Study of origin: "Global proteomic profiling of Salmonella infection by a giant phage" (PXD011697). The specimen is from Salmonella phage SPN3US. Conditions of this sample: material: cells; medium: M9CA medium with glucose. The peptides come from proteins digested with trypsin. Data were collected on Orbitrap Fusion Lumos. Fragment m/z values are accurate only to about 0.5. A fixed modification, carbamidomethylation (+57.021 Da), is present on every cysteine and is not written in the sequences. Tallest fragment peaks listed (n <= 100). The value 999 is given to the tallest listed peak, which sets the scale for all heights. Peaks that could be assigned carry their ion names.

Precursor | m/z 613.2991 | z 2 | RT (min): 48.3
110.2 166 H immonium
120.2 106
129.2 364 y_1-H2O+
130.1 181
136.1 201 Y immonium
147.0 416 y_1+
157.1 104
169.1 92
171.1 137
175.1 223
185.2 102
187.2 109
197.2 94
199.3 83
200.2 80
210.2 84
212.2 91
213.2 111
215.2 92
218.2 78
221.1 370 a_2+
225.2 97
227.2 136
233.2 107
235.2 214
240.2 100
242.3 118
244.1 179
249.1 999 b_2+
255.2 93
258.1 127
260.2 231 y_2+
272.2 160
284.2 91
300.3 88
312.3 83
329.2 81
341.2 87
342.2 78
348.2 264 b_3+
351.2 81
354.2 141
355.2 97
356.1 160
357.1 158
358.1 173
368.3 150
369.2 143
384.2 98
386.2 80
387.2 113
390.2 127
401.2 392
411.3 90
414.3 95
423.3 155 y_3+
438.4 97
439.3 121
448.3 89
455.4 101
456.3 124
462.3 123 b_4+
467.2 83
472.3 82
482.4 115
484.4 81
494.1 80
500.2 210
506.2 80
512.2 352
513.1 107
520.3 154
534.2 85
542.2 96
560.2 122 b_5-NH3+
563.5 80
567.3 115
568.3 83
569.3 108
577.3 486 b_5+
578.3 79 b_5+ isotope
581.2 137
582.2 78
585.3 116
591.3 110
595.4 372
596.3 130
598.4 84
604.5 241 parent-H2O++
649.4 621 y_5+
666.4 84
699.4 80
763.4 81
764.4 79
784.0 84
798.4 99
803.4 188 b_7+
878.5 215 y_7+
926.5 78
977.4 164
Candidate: (pyro)-QHVNDPEYLK, very strong, 99%
Chemical formula: C55H80N14O18; Monoisotopic mass: 1224.5775 Da; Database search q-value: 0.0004; Species: Salmonella phage